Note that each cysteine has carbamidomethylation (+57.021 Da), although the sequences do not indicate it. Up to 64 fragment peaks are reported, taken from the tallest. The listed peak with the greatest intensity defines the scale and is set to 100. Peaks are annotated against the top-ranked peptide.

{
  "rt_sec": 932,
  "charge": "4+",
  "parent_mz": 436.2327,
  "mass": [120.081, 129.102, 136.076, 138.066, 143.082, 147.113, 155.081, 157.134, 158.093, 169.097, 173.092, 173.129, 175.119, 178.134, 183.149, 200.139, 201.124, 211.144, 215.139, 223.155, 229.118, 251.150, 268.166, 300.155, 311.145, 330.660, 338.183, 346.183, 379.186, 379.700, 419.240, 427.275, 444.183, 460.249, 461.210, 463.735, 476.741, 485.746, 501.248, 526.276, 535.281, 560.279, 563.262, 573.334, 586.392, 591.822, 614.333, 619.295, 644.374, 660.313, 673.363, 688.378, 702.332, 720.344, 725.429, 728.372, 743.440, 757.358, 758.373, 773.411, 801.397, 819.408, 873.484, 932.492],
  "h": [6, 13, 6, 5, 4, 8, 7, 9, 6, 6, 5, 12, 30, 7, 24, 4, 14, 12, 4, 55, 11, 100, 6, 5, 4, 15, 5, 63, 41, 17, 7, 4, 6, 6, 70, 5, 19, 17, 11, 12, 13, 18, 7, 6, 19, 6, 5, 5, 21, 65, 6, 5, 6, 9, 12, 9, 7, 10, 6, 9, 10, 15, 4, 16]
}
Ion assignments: y1 +R (175.12); y3 +GN (346.18); y4 +D (461.21); y5 +V (560.28); y6 +L (673.36); y8 +TV (873.48); b2 +HL (251.15); b4 +PA (419.24); b10^2+ (485.75); b11^2+ +V (535.28); b12^2+ +L (591.82); y1-NH3 (158.09); y4-NH3 (444.18); b10-H2O^2+ (476.74); b11-H2O^2+ (526.28); a2 (223.16); int. PA (169.10); int. TV-CO (173.13); int. LP-CO (183.15); int. TV (201.12); int. LP (211.14); int. HTV (338.18)
Best match: HLPAGQGAHTVLVDGNR (near certain, 99%)
Elemental formula: C74H120N26O23
Source protein: Lipoprotein (MXAN_5293, Q1D1M8)
Location: 333-349
Organism: Myxococcus xanthus
Precursor neutral mass: 1740.902 Da

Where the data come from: The sample was obtained from Myxococcus xanthus DK 1622. Experimental condition: strain: DK1622 derivative. The proteins were cleaved with trypsin. The measurements were made on Q Exactive.